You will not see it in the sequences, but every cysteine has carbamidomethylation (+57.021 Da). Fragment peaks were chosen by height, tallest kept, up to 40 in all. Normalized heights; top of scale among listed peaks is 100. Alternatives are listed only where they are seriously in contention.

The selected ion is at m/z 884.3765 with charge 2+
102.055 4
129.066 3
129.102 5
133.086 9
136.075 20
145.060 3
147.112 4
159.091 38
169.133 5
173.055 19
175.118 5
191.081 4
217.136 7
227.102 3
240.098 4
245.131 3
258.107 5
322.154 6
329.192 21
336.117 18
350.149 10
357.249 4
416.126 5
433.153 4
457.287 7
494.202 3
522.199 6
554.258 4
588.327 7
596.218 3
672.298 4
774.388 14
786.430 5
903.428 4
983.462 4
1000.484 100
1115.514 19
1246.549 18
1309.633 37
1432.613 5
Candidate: (+43.01)-EYWMDPEGEMKPGR (high, 90%)
Molecular formula: C76H110N20O25S2 | Calculated monoisotopic mass: 1766.7392 Da | Error: -0.4 ppm | Intensity explained: 76% | Backbone bonds with an ion: 11 of 13 | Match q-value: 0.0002 | Source protein: Activated RNA polymerase II transcriptional coactivator p15 (SUB1, P53999) | Protein positions: 87-100 | Organism: Homo sapiens | Order not shown by the fragments: G8-E9, P12-G13
Fragment annotation: [(102.055, "imm(E)"), (136.075, "imm(Y)"), (145.060, "a1"), (159.091, "imm(W)"), (173.055, "b1"), (175.118, "y1"), (227.102, "int. PE"), (322.154, "int. YW-CO"), (329.192, "y3"), (336.117, "b2"), (350.149, "int. YW"), (433.153, "int. WMD"), (457.287, "y4"), (494.202, "a3"), (522.199, "b3"), (588.327, "y5"), (596.218, "int. YWMD"), (672.298, "int. PEGEMK"), (774.388, "y7"), (903.428, "y8"), (983.462, "y9-NH3"), (1000.484, "y9"), (1115.514, "y10"), (1246.549, "y11")]

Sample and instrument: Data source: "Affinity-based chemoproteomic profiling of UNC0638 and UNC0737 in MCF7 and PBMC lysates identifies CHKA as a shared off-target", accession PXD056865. The sample analysed here came from Homo sapiens. Affinity-based chemoproteomics was used to find protein targets of the G9a/GLP inhibitor UNC0638 and its inactive control UNC0737. A biotinylated UNC0638 analogue on streptavidin beads enriched binders from MCF7 or PBMC lysates pre-incubated with DMSO, UNC0638 or UNC0737 as competitors. Conditions of this sample: strain: peripheral blood mononuclear cells; material: whole cell lysate; extract: affinity pull-down on immobilised UNC0965 (biotinylated UNC0638). Peptides were produced with trypsin as the protease. Instrument of acquisition: Q Exactive. Multiply charged fragments may be listed at their singly charged m/z, since the data were charge-deconvoluted.